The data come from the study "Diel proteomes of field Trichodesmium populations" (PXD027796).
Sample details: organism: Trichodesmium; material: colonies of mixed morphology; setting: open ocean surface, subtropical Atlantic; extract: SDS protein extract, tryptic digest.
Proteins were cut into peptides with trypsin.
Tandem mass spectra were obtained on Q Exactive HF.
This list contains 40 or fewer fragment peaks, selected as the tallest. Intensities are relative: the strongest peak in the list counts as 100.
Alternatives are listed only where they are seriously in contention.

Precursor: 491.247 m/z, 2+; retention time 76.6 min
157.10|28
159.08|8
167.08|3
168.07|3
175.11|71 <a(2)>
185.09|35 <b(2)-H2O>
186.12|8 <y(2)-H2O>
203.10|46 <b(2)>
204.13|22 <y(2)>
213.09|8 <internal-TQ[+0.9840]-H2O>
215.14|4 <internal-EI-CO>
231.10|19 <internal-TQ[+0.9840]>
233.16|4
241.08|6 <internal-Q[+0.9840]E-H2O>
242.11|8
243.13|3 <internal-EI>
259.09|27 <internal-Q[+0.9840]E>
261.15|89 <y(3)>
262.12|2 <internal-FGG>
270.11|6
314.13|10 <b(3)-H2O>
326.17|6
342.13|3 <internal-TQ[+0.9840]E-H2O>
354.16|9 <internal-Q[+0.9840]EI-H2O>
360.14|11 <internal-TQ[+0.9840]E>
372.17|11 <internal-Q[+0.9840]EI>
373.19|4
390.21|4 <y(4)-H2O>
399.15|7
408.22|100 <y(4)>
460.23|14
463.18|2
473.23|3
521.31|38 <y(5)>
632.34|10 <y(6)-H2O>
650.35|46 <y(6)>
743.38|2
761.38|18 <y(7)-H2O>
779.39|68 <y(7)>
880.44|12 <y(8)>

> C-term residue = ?
Residue: lysine (K).

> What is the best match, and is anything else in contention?
TTQ[+0.9840]EIFGGK
P(correct): 0.99

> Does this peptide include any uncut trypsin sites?
Count: 0.

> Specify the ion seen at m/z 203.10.
The ion b(2) gives the peak at m/z 203.10; it corresponds to the first 2 residues (TT), charge 1+.